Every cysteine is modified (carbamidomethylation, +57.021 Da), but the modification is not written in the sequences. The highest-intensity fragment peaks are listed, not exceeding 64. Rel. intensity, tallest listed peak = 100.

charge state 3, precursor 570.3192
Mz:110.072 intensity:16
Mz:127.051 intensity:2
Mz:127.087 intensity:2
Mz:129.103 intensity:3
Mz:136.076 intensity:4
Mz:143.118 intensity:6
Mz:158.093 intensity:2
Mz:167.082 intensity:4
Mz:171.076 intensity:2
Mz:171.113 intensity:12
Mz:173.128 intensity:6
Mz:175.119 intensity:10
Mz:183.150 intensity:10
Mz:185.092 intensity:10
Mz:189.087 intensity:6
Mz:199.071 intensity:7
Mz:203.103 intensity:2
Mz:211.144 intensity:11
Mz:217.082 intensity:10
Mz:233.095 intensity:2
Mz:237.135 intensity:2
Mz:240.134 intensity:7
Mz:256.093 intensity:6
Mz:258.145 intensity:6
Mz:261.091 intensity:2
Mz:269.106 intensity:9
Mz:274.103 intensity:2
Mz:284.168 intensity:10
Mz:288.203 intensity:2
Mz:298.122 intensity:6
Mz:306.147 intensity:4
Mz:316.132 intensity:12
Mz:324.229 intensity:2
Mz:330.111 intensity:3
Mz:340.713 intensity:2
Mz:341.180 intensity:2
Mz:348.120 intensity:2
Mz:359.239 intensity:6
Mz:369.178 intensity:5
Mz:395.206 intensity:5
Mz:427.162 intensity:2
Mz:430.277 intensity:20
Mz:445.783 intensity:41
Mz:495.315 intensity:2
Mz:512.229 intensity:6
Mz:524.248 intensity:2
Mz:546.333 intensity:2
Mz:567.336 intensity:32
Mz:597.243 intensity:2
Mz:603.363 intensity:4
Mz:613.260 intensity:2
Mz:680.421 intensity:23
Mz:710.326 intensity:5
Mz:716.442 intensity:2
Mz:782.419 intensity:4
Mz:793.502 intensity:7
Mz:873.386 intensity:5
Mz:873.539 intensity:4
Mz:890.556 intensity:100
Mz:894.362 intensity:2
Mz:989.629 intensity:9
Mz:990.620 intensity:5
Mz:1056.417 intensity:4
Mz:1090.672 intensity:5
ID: LGSEMTTVPLLHAAIR
P(correct): 0.99
Could also be: none
Formula: C75H129N21O22S | Share of listed intensity explained: 79% | Bond coverage: 12 of 15 | Source protein: Sorbitol dehydrogenase (SORD, Q00796) | Residues: 275-290 | Species: Homo sapiens | Precursor neutral mass: 1707.936 Da | Order taken from the database: L1-G2, E4-T6
Fragment assignments: {"imm. H": 110.072, "a2": 143.118, "y1-NH3": 158.093, "b2": 171.113, "y1": 175.119, "int. PL-CO": 183.150, "int. TT-H2O": 185.092, "int. SE-CO": 189.087, "int. SE-H2O": 199.071, "int. TT": 203.103, "int. PL": 211.144, "int. SE": 217.082, "int. MT": 233.095, "b3-H2O": 240.134, "int. GSE-H2O": 256.093, "b3": 258.145, "int. EM": 261.091, "int. GSE": 274.103, "y5^2": 284.168, "y2": 288.203, "int. PLL": 324.229, "int. SEM-H2O": 330.111, "y6^2": 340.713, "int. SEM": 348.120, "y3": 359.239, "b4-H2O": 369.178, "y4": 430.277, "y8^2": 445.783, "y9^2": 495.315, "y5": 567.336, "int. PLLHAA": 603.363, "y6": 680.421, "y7": 793.502, "y8": 890.556, "y9": 989.629, "y10": 1090.672}

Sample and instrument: The sample originates from Homo sapiens. Fragment ions were generated by HCD.